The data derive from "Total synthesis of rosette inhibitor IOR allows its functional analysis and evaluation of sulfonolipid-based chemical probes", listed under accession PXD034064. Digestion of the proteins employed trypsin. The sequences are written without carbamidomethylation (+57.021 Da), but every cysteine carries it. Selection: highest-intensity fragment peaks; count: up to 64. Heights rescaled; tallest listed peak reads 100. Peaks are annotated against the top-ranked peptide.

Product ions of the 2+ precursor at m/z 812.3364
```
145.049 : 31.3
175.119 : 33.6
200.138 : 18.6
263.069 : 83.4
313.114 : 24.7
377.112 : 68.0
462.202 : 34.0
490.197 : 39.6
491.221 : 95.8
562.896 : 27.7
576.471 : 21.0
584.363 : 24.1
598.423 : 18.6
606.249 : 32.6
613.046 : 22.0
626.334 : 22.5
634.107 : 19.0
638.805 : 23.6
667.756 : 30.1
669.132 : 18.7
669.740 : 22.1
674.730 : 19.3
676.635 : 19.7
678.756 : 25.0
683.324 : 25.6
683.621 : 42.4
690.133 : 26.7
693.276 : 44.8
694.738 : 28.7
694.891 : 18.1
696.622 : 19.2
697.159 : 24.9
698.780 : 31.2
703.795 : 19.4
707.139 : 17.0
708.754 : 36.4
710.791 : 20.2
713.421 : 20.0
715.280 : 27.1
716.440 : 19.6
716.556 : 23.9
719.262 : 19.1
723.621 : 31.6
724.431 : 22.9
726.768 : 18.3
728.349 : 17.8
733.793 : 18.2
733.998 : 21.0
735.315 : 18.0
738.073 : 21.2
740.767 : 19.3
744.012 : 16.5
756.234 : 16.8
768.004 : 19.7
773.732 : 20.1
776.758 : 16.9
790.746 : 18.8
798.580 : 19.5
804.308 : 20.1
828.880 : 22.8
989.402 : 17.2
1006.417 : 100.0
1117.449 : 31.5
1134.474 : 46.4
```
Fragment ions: y10 = 1006.417; y5 = 491.221; b2 = 263.069; b3 = 377.112; y11 = 1134.474; y7 = 693.276; b4 = 490.197; a4 = 462.202; y1 = 175.119; y6 = 606.249; y11-NH3 = 1117.449; b3-CH4SO = 313.114; y8-NH3 = 804.308
Possible identities:
1. M[+15.9949]DNIQGQQSN[+0.9840]GGSDR (99%)
Chemical formula: C60H98N22O29S
Precursor mass error: -0.5 ppm
Matched intensity: 36%
Protein match: SusC/RagA family TonB-linked outer membrane protein (GCM10007049_12200, A0A918PT58)
Protein positions: 963-977
Measured neutral mass: 1622.658 Da